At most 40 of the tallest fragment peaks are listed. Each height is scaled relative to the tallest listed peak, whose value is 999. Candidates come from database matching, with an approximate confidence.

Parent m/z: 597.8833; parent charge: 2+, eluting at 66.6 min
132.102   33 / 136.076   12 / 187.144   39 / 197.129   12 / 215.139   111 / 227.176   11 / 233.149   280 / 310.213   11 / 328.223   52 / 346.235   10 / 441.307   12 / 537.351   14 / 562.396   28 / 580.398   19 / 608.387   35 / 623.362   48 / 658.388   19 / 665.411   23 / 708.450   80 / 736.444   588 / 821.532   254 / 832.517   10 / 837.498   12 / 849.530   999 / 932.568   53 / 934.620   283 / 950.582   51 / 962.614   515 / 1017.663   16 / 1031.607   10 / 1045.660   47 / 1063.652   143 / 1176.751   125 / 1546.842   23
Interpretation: LPRGLAGALLTL
Assignment confidence: confident
Mass error: +2.1 ppm; Bonds covered: 7 of 11; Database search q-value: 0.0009; Protein: Beta-1,3-N-acetylglucosaminyltransferase manic fringe (MFNG, O00587); Residues: 5-16; Taxon: Homo sapiens; Measured neutral mass: 1193.752 Da; Stretches of unproven order: L1-L5
What each peak is: 132.102 y1 | 215.139 y2-H2O | 227.176 internal-LL | 233.149 y2 | 328.223 y3-H2O | 346.235 y3 | 441.307 y4-H2O | 537.351 b5 | 608.387 b6 | 665.411 b7 | 708.450 a8 | 736.444 b8 | 821.532 a9 | 849.530 b9 | 934.620 a10 | 962.614 b10 | 1045.660 b11-H2O | 1063.652 b11

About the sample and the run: The sample was obtained from Homo sapiens. Protease digestion: not performed. The peptides were measured on Q Exactive.